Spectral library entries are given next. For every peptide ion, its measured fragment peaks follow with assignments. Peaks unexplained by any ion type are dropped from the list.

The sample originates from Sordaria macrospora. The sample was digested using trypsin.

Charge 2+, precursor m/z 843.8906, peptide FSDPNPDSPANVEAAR
120.081 10 F immonium
167.081 4 SP-18 internal
175.119 3 y1
184.108 5 PN-28 internal
185.091 2 SP internal
212.103 26 PN internal
213.086 3 DP internal
217.098 1 b2-18
235.109 1 b2
246.156 2 y2
282.109 1 SDP-18 internal
300.118 4 SDP internal
317.192 5 y3
327.130 4 DPN internal
332.123 5 b3-18
350.134 4 b3
414.163 1 SDPN internal
414.223 1 y8^2+
424.183 2 DPNP internal
446.237 5 y4
447.185 2 b4
448.732 1 y9-18^2+
457.739 1 y9^2+
511.217 1 PNPDS internal
533.233 1 a5
543.221 2 b5-18
544.203 3 b5-17
545.303 3 y5
554.770 3 y11-18^2+
561.230 5 b5
563.777 13 y11^2+
620.796 2 y12^2+
659.348 3 y6
660.325 1 y13-18^2+
660.814 1 y13-17^2+
669.323 10 y13^2+
726.838 1 y14^2+
730.380 2 y7
827.436 33 y8
835.378 2 precursor-17^2+
860.340 2 b8
896.461 1 y9-18
914.469 31 y9
1029.499 9 y10
1108.539 3 y11-18
1109.527 2 y11-17
1126.545 100 y11
1240.590 7 y12
1337.643 7 y13
Confidence: 0.99

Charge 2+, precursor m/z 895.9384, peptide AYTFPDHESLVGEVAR
136.076 7 Y immonium
175.119 6 y1
207.112 11 a2
221.128 5 TF-28 internal
235.107 17 b2
246.157 2 y2
249.124 2 TF internal
318.145 25 b3-18
336.155 26 b3
345.223 5 y3
350.146 3 PDH internal
465.212 6 b4-18
479.189 4 PDHE internal
531.287 13 y5
548.789 5 y10^2+
606.303 1 y11^2+
630.357 9 y6
645.824 4 y12-18^2+
654.831 23 y12^2+
728.364 12 y13^2+
743.445 7 y7
769.881 2 y14-18^2+
778.889 6 y14^2+
830.470 25 y8
832.367 2 b7
860.423 3 y15^2+
886.928 5 precursor-18^2+
941.509 1 y9-18
959.513 21 y9
961.404 3 b8
1096.575 27 y10
1161.522 2 b10
1211.604 10 y11
1260.589 3 b11
1290.637 3 y12-18
1291.624 2 y12-17
1308.654 100 y12
1446.639 3 b13
1455.704 9 y13
1556.765 6 y14
1616.743 1 b15
Confidence: 0.99

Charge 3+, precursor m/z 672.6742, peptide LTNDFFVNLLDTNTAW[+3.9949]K
147.113 5 y1
187.144 7 a2
198.086 2 TN-18 internal
200.139 10 NL-28 internal
214.118 7 VN internal
215.139 5 b2
216.097 7 TN internal
217.083 2 DT internal
228.134 2 NL internal
295.143 5 FF internal
320.162 9 y2-17
331.124 7 TND internal
337.186 11 y2
361.187 3 FVN internal
377.146 14 NDF internal
394.214 2 FFV internal
408.223 10 y3
426.198 2 b4-18
444.208 11 b4
509.275 14 y4
563.284 2 a5
573.263 3 b5-18
591.274 8 b5
623.308 15 y5
720.339 5 b6-18
721.325 6 b6-17
724.359 36 y6
738.342 21 b6
820.384 3 b7-17
821.373 20 y7-18
837.404 9 b7
839.387 100 y7
933.451 2 b8-18
934.441 13 b8-17
951.461 15 b8
952.469 89 y8
1048.519 3 y9-17
1064.523 3 b9
1065.537 18 y9
1162.582 3 y10-17
1179.590 10 y10
Confidence: 0.90

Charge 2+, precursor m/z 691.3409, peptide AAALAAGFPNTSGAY
115.087 7 a2
120.081 12 F immonium
136.076 43 Y immonium
143.081 26 b2
182.081 100 y1
185.128 9 AL internal
212.103 24 PN internal
214.119 73 b3
216.097 11 NT internal
253.118 20 y2
256.165 18 AAL internal
295.140 17 PNT-18 internal
299.209 23 a4
310.142 4 y3
313.150 41 PNT internal
327.202 42 b4
370.244 16 a5
373.188 8 AGFP internal
398.239 33 b5
400.183 5 PNTS internal
441.281 5 a6
457.202 5 PNTSG internal
469.277 16 b6
498.219 4 y5
526.296 15 b7
528.239 19 PNTSGA internal
655.350 10 b8-18
709.313 70 y7
856.381 7 y8
Confidence: 0.99